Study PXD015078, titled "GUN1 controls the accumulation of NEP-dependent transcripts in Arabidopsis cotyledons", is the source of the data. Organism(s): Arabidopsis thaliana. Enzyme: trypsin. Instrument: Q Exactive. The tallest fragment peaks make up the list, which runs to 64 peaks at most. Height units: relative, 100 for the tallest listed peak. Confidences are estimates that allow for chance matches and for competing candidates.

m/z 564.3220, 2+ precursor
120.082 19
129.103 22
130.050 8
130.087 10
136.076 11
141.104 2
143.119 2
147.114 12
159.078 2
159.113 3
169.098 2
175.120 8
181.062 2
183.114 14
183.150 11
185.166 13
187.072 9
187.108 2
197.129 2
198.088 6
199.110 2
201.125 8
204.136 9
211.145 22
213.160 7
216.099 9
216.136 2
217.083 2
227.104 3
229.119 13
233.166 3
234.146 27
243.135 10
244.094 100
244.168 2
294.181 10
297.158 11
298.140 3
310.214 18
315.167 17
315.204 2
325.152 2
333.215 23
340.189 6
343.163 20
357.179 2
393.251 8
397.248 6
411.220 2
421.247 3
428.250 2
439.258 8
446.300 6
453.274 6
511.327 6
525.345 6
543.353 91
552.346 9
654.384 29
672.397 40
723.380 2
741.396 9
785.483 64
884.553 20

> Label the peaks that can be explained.
y1 at 147.114, y2 at 234.146, y3 at 333.215, y4 at 446.300, y5 at 543.353, y6 at 672.397, y7 at 785.483, y8 at 884.553, b3 at 244.094, b4 at 343.163, y1-H2O at 129.103, y1-NH3 at 130.087, y2-H2O at 216.136, y3-H2O at 315.204, y5-H2O at 525.345, y6-H2O at 654.384, b4-H2O at 325.152, a3 at 216.099, a4 at 315.167, internal GE-CO at 159.078, internal VS-CO at 159.113, internal VS-H2O at 169.098, internal PL-CO at 183.150, internal VI-CO at 185.166, internal GE at 187.072, internal VS at 187.108, internal EP-CO at 199.110, internal EV-CO at 201.125, internal PL at 211.145, internal VI at 213.160, internal EP at 227.104, internal EV at 229.119, internal IE at 243.135, internal PLV at 310.214, internal IEP at 340.189, internal PLVS at 397.248, internal VIEP at 439.258, internal IEPL at 453.274

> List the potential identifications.
GGEVIEPLVSK (confident, 99%)

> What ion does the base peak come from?
mz=244.094; ion=b3; description=the first 3 residues (GGE), charge 1+

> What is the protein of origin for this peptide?
Valine--tRNA ligase, chloroplastic/mitochondrial 2 (EMB2247, F4KE63), residues 413 to 423 (other genes whose proteins hold it: 3).

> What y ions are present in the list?
y1, y2, y3, y4, y5, y6, y7 and y8.